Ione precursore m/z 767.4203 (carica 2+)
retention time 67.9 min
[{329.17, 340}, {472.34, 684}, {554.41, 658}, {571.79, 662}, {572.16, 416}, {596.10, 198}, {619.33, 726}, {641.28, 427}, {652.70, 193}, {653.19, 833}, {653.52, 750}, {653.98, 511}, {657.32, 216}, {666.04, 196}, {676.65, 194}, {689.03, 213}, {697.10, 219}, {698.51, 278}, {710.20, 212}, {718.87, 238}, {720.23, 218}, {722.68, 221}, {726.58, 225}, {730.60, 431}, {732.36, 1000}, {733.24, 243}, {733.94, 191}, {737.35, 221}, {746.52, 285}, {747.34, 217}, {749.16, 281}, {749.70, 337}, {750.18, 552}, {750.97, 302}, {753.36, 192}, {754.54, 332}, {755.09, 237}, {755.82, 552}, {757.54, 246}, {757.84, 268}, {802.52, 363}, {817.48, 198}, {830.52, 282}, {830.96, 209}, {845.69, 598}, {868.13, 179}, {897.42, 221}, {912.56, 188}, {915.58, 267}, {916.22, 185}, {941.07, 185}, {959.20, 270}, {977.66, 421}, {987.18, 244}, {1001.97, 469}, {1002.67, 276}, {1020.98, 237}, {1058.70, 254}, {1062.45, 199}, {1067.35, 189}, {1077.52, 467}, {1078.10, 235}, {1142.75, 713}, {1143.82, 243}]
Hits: {"EVYPSLILFPAER": "confident, 99%"}
Modified residues: none; Molecular formula: C73H112N16O20; Calculated mass: 1532.8239 Da; Precursor mass error: +1.4 ppm; Matched intensity: 28%; Cleavages seen: 6 of 12; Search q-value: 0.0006; Order taken from the database: E1-V2, P4-L6, P10-R13
Fragment ions:
m/z 472.34: y(4)+
m/z 619.33: y(5)+
m/z 732.36: y(6)+
m/z 845.69: y(7)+
m/z 1142.75: y(10)+
m/z 572.16: y(10)++
m/z 653.52: y(11)++
m/z 802.52: b(7)+
m/z 915.58: b(8)+
m/z 733.24: y(6)+ 13C
m/z 1143.82: y(10)+ 13C

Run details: organism=Arabidopsis thaliana. Experimental condition: strain: Col-0; material: seedlings; time: 12 days growth; extract: Strep-Tactin affinity purification of TST-AGO1 complexes. Digest: trypsin. How were the spectra acquired? On Orbitrap Fusion, using CID. Expect fragment mass errors of up to 0.5 m/z.